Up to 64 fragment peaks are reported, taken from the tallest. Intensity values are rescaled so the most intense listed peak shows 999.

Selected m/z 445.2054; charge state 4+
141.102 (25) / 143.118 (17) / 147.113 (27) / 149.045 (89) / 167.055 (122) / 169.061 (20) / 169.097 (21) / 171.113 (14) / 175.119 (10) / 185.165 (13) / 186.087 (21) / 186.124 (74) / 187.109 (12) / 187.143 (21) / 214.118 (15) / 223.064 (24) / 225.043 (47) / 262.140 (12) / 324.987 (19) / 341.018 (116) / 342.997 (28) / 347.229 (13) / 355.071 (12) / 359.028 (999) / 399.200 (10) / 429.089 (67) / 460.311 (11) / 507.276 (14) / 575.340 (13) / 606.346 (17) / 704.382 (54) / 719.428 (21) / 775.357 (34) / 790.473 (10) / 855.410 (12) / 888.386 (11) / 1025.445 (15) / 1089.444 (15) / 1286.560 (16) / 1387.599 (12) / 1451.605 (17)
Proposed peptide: NVLTNFHAM[+15.9949]SM[+15.9949]THDK
Probability correct: 0.90
Modifications: oxidation on M9 and oxidation on M11; Error: +0.1 ppm; Matched intensity: 11%; Bonds covered: 6 of 14; Protein's organism: Caenorhabditis elegans; Observed mass: 1776.792 Da; Stretches of unproven order: N1-V2, T4-F6, H7-T12
Interpreted peaks: 147.113 -> y1 | 186.124 -> a2 | 214.118 -> b2 | 262.140 -> y2 | 399.200 -> y3 | 888.386 -> y8-CH4SO | 1025.445 -> y9-CH4SO | 1089.444 -> y9 | 1286.560 -> y11-CH4SO | 1387.599 -> y12-CH4SO | 1451.605 -> y12

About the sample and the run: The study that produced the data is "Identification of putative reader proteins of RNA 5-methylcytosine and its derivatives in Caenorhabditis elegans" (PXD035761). Species sampled: Caenorhabditis elegans. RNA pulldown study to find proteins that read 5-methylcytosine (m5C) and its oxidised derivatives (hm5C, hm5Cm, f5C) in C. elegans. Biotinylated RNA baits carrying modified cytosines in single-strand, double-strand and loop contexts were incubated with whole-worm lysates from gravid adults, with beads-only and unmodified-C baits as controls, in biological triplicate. The sample: material: whole worm lysate, RNA bait pulldown; time: gravid adult; medium: NGM plates with E. coli HB101. Proteolytic enzyme: trypsin. Recorded on Q Exactive. Note that fragments of known charge are reported as if singly charged.